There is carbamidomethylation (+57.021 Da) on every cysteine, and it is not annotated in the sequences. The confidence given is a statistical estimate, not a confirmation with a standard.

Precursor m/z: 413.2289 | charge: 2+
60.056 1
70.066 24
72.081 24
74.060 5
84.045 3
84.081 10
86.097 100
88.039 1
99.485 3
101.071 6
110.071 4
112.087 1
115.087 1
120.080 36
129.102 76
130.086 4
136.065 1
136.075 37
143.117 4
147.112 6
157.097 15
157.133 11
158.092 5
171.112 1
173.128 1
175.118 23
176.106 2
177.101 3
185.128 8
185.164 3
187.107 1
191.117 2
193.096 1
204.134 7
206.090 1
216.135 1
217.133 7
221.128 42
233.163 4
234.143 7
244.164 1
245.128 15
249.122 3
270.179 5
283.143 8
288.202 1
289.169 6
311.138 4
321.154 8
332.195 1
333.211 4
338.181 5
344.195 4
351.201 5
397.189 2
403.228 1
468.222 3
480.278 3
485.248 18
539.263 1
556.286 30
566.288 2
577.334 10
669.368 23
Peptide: TFPFVSK
How sure: 98%
Theoretical neutral mass: 824.4432 Da | Share of listed intensity explained: 40% | Cleavages seen: 5 of 6 | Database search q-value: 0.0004 | Measured neutral mass: 824.443 Da
Assigned peaks: {"y1": 147.11, "y2": 234.14, "y3": 333.21, "y4": 480.28, "y5": 577.33, "y5²⁺": 289.17, "b2": 249.12, "y1-H2O": 129.10, "y1-NH3": 130.09, "y2-H2O": 216.14, "a1": 74.06, "a2": 221.13, "internal PFV": 344.20, "P immonium": 70.07, "V immonium": 72.08, "K-NH3 immonium": 84.08, "F immonium": 120.08}

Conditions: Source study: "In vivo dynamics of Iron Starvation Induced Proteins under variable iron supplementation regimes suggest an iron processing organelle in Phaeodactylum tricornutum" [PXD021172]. The sample material stems from Phaeodactylum tricornutum. The sample: material: cells. Digestion enzyme: trypsin. Recorded on Q Exactive Plus.